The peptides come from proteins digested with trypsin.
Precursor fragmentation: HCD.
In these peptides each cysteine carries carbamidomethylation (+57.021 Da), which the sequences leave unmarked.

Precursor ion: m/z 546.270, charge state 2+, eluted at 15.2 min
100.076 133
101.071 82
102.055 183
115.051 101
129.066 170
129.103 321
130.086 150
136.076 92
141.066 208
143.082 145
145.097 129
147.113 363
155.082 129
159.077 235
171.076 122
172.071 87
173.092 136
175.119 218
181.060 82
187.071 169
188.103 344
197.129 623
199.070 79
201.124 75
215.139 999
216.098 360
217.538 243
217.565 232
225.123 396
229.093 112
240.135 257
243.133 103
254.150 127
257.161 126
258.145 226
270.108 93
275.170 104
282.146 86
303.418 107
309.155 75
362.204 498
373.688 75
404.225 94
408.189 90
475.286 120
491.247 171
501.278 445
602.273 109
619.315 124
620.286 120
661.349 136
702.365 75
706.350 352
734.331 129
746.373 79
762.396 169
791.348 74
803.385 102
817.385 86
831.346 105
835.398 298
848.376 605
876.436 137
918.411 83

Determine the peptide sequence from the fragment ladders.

The neutral mass is 1090.525 Da for the 2+ precursor at m/z 546.270.

Here is the y series, read from the C-terminus and starting from water plus a proton (19.018):
y1 147.113: +128.095 = K
y2 275.170: +128.057 = Q
y3 362.204: +87.034 = S
y4 475.286: +113.082 = L/I
y 661.349: +186.063 = maybe W, or A + D, or E + G; order not shown
y 762.396: +101.047 = T
y 876.436: +114.040 = N
MH+ - last y ion: 215.10 = maybe N + T, or Q + S; order not shown

Together the steps give <gap 215.10>NT<gap 186.063>LSQK, with each open stretch written as its mass. Any L could be I.

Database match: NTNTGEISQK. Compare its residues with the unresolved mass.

- NT: calculated 215.091, observed 215.10
- GE: calculated 186.064, observed 186.063
Calculated mass 1090.525 Da; observed 1090.525 Da.

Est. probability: 99%
Matched peaks: 362.204 (y3), 147.113 (y1), 216.098 (b2), 188.103 (a2), 129.103 (y1-H2O), 258.145 (y2-NH3), 102.055 (imm E), 762.396 (y7), 130.086 (y1-NH3), 876.436 (y8), 661.349 (y6), 257.161 (y2-H2O), 475.286 (y4), 275.170 (y2), 101.071 (imm Q), 199.070 (b2-NH3)